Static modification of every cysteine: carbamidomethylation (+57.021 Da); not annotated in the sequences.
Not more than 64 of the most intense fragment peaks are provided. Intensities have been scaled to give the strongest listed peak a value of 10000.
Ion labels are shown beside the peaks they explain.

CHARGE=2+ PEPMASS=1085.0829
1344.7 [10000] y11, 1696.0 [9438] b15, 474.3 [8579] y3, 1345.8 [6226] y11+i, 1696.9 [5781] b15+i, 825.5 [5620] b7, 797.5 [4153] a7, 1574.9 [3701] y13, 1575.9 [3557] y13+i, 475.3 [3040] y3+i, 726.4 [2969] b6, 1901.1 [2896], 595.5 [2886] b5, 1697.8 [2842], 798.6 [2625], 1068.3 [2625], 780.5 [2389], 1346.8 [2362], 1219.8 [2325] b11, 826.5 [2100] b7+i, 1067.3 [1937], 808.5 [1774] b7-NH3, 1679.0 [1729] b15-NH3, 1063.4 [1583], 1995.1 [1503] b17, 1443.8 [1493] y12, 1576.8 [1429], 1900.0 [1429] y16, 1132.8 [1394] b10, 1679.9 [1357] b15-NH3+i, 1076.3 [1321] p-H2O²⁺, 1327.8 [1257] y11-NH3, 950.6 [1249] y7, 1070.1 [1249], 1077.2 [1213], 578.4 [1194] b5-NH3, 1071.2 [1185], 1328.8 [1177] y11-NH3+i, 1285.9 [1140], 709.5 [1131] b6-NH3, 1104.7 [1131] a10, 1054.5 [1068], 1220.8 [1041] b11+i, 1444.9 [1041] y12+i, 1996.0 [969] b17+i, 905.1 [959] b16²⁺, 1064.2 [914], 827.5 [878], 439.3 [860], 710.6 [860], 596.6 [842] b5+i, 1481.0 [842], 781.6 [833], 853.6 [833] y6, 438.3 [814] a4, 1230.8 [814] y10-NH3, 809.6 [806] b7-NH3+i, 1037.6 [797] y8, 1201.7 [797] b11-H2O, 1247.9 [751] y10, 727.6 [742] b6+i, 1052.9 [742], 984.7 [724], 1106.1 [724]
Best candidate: RLPVEMVPPISPYTDLWR
Confidence: confident
Other possibilities: none close
Modified residues: none; Chemical formula: C101H157N25O26S; Monoisotopic mass: 2168.1452 Da; Precursor mass error: +2.8 ppm; Share of listed intensity explained: 75%; Cleavages seen: 11 of 17; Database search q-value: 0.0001; Organism: Trypanosoma brucei; Observed mass: 2168.151 Da; Order taken from the database: R1-L2, P3-E5, P9-I10, Y13-D15

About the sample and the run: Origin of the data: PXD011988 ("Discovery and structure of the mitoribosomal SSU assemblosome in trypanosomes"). Taxonomy: Trypanosoma brucei brucei TREU927. Experimental condition: strain: TREU927; material: affinity-purified mitoribosomal small subunit assembly intermediate. Proteins were digested with trypsin. The measurements were made on LTQ Orbitrap Elite. Fragments were measured at unit resolution, so match them within 0.5 m/z.